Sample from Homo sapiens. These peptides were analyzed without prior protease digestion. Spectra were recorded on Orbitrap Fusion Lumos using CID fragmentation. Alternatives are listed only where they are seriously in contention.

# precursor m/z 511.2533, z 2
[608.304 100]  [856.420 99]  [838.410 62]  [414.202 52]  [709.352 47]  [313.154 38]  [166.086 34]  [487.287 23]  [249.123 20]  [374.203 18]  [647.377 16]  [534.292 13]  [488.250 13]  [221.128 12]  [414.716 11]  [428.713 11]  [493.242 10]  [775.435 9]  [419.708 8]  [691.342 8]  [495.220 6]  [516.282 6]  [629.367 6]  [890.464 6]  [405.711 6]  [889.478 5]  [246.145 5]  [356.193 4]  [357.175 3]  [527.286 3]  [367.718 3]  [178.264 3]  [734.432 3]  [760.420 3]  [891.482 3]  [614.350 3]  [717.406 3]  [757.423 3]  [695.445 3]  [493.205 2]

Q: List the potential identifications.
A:
  DEHLITFF, probability 0.99

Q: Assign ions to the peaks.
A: 166.086 y1, 313.154 y2, 414.202 y3, 527.286 y4, 495.220 b4, 608.304 b5, 709.352 b6, 856.420 b7, 428.713 b7++, 691.342 b6-H2O, 838.410 b7-H2O, 419.708 b7-H2O++, 221.128 int. TF-CO, 249.123 int. TF

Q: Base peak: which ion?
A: The peak at m/z 608.304 comes from b5, that is, the first 5 residues (DEHLI), charge 1+.

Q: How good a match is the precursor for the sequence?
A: The mass error is +0.4 ppm, as the calculated m/z is 511.2531.